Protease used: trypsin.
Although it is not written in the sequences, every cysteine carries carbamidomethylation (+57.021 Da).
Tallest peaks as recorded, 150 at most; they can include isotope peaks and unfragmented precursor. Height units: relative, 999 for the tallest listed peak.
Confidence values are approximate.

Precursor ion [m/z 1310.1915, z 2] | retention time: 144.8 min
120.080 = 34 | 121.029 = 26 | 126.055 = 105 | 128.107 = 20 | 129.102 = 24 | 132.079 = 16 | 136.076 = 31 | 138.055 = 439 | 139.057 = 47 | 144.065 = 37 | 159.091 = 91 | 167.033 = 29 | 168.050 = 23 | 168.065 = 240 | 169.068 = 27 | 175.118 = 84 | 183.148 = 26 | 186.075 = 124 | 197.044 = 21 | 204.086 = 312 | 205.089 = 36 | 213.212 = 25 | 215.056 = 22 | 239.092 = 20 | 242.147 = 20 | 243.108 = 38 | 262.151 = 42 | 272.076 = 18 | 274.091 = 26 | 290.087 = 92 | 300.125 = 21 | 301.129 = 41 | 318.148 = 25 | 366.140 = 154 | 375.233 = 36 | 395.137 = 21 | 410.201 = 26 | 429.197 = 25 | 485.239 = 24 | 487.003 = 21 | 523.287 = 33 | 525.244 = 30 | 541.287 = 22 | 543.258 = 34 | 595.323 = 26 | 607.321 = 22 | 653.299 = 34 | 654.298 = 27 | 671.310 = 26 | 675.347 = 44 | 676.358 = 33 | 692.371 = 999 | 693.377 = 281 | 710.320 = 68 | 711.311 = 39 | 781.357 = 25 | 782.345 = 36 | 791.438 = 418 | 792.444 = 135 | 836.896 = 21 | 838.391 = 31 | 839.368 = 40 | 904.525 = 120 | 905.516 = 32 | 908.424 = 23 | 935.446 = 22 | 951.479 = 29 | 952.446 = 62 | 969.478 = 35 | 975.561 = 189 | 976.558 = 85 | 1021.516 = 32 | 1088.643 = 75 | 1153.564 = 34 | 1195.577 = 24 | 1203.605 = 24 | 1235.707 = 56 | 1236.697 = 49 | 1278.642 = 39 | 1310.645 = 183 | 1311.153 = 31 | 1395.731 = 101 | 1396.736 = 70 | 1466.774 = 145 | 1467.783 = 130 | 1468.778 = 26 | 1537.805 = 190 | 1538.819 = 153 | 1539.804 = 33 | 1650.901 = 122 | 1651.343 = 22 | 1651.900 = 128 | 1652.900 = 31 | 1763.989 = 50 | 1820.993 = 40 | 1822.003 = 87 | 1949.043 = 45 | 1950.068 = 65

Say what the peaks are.
175.118 y(1) +R, 262.151 y(2) +S, 375.233 y(3) +I, 595.323 y(5) +GY, 692.371 y(6) +P, 791.438 y(7) +V, 904.525 y(8) +I, 975.561 y(9) +A, 1088.643 y(10) +I, 1235.707 y(11) +F, 1395.731 y(12) +C, 1466.774 y(13) +A, 1537.805 y(14) +A, 1650.901 y(15) +L, 1763.989 y(16) +L, 1820.993 y(17) +G, 1949.043 y(19) +GA, 543.258 b(4), 671.310 b(5) +Q, 969.478 b(9), 675.347 y(6)-NH3, 525.244 b(4)-H2O, 653.299 b(5)-H2O, 710.320 b(6)-H2O, 711.311 b(6)-NH3, 781.357 b(7)-H2O, 782.345 b(7)-NH3, 838.391 b(8)-H2O, 839.368 b(8)-NH3, 951.479 b(9)-H2O, 952.446 b(9)-NH3, 242.147 internal-AGL, 243.108 internal-NQ, 301.129 internal-WN, 120.080 F immonium, 136.076 Y immonium, 159.091 W immonium, 654.298 b(5)-H2O+i, 693.377 y(6)+i, 792.444 y(7)+i, 976.558 y(9)+i, 1396.736 y(12)+i, 1467.783 y(13)+i, 1468.778 y(13)+2i, 1538.819 y(14)+i, 1651.900 y(15)+i, 1652.900 y(15)+2i, 1822.003 y(17)+i

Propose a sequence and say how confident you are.
1. ELWNQGAGLLAACFIAIVPGYISR, probability 99%

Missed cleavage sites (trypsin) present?
Zero missed sites.

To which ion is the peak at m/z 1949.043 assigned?
The annotation at m/z 1949.043 is y(19), which stands for the last 19 residues (GAGLLAACFIAIVPGYISR), charge 1+.

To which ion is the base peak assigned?
m/z 692.371 is labelled y(6), which refers to the last 6 residues (PGYISR), charge 1+.